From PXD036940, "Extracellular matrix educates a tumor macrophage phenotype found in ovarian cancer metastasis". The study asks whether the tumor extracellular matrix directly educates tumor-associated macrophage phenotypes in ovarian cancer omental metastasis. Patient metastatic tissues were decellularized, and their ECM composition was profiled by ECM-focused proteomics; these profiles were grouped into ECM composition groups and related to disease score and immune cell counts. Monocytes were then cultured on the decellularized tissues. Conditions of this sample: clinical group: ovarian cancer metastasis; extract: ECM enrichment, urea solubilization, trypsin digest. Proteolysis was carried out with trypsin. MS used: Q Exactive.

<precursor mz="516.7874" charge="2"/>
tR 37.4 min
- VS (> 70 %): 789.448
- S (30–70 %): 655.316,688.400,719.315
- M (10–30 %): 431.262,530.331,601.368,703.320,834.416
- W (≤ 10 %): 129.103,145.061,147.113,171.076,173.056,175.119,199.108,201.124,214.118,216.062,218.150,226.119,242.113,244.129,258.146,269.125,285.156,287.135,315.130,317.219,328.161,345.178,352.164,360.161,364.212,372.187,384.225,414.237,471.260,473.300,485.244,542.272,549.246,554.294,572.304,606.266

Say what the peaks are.
147.11 → y1 +K
218.15 → y2 +A
317.22 → y3 +V
431.26 → y4 +N
530.33 → y5 +V
601.37 → y6 +A
688.40 → y7 +S
789.45 → y8 +T
145.06 → b2 +SG
244.13 → b3 +V
345.18 → b4 +T
129.10 → y1-H2O
201.12 → y2-NH3
414.24 → y4-NH3
226.12 → b3-H2O
214.12 → internal VN
258.15 → internal GVT
285.16 → internal AVN
372.19 → internal SAVN
384.23 → internal AVNV

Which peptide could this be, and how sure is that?
SGVTSAVNVAK
Estimated confidence: confident, 99%

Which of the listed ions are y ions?
y1, y2, y3, y4, y5, y6, y7 and y8.

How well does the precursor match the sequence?
The deviation from the calculated m/z of 516.7878 is -0.8 ppm.

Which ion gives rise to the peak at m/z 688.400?
m/z 688.400, ion y7, the last 7 residues (SAVNVAK), charge 1+.